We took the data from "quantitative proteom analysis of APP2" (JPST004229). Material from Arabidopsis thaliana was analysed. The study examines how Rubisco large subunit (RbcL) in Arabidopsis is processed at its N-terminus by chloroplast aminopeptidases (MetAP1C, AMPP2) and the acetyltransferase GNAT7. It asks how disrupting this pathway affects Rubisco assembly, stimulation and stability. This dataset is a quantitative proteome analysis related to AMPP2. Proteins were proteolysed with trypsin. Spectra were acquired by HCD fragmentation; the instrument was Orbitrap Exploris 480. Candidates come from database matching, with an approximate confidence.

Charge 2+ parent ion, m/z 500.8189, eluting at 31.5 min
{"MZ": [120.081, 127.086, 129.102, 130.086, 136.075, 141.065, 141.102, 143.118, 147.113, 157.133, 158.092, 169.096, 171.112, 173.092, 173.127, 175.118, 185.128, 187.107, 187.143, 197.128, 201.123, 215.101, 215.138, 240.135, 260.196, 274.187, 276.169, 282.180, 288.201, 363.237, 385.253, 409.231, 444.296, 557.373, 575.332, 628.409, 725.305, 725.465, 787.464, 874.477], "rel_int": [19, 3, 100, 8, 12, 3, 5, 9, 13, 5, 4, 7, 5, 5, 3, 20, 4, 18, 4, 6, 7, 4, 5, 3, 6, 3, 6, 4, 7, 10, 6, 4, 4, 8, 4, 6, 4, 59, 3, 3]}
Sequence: FKPALVAVR (prob. 99%)
Formula: C48H81N13O10 | Calculated mass: 999.6229 Da | Precursor mass error: +0.3 ppm | Intensity explained: 35% | Cleavages seen: 6 of 8 | Measured neutral mass: 999.623 Da
Fragment assignments: 725.465 y7, 175.118 y1, 120.081 F immonium, 363.237 y7^2, 557.373 y5, 276.169 b2, 628.409 y6, 282.180 internal-PAL, 158.092 y1-NH3, 444.296 y4, 274.187 y2